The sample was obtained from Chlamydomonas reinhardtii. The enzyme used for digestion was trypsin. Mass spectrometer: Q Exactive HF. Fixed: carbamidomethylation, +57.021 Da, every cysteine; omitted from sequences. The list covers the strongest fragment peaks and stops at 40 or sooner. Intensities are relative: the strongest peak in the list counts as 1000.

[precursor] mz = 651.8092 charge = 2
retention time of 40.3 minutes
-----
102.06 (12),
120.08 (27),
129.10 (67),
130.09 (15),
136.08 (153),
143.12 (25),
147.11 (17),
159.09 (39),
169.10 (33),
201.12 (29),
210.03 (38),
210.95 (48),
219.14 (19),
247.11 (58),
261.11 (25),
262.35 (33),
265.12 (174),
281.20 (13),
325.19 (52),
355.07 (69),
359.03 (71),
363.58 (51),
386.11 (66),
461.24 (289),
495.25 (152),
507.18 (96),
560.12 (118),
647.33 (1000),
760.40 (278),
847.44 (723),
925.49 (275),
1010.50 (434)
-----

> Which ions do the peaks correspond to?
102.06 -> a1, 136.08 -> imm(Y), 159.09 -> imm(W), 201.12 -> SL internal, 265.12 -> a2, 461.24 -> y4, 647.33 -> y5, 760.40 -> y6, 847.44 -> y7, 1010.50 -> y8

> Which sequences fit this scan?
1) EYYSLWASQR [almost certain, 99%]